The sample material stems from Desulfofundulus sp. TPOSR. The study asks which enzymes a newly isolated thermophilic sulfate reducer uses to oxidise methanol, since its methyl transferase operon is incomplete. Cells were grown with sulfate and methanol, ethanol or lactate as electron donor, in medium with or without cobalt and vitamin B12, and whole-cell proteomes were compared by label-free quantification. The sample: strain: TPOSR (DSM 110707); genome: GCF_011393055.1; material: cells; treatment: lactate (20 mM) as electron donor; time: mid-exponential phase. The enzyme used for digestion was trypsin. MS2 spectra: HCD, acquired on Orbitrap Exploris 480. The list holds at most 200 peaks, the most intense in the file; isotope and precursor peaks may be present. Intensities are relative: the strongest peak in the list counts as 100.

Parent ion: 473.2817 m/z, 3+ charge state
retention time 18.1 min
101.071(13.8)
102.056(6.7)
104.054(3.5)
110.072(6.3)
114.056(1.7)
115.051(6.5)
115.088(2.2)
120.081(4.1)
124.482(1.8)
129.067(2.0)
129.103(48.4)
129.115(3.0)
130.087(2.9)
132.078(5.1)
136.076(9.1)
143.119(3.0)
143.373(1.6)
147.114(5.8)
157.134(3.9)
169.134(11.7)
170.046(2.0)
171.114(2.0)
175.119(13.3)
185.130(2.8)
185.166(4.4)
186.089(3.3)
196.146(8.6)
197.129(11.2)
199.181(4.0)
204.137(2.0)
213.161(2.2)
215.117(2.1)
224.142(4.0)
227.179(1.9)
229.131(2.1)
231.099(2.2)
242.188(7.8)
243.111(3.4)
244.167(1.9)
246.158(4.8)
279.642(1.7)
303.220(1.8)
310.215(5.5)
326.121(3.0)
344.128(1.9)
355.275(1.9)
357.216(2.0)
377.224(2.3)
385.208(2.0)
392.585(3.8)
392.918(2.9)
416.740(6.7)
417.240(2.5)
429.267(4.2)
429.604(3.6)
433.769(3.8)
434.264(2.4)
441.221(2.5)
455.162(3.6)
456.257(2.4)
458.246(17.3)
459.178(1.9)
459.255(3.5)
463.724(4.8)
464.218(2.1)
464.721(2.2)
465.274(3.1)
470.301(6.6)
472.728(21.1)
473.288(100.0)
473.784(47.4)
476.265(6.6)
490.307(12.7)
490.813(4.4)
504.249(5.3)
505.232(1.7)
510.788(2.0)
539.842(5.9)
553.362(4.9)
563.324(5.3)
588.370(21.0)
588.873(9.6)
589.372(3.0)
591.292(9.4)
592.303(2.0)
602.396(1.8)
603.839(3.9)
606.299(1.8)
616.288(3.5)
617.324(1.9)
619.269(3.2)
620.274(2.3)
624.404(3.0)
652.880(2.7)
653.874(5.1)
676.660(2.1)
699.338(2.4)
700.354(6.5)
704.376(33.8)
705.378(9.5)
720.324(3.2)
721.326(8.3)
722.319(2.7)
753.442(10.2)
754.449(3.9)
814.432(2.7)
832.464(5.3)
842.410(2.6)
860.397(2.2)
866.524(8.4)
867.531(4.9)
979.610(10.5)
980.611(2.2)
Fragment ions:
m/z 101.071: imm. Q
m/z 102.056: imm. E
m/z 110.072: imm. H
m/z 115.051: b2
m/z 129.115: imm. R
m/z 175.119: y1
m/z 215.117: a3
m/z 243.111: b3
m/z 303.220: y2
m/z 310.215: int PVL
m/z 377.224: y6(2+)
m/z 392.585: y10(3+)
m/z 392.918: y10(3+) M+1
m/z 433.769: y7(2+)
m/z 490.307: y8(2+)
m/z 490.813: y8(2+) M+1
m/z 539.842: y9(2+)
m/z 553.362: y4
m/z 588.370: y10(2+)
m/z 588.873: y10(2+) M+1
m/z 589.372: y10(2+) M+2
m/z 624.404: y5
m/z 753.442: y6
m/z 754.449: y6 M+1
m/z 866.524: y7
m/z 867.531: y7 M+1
m/z 979.610: y8
m/z 980.611: y8 M+1
Candidate sequences: {"GGQPVLLEAHLKR": "almost certain"}
Monoisotopic mass: 1416.8201 Da
Precursor mass error: +2.2 ppm
Explained intensity: 24%
Cleavages seen: 10 of 12
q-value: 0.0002
Precursor neutral mass: 1416.823 Da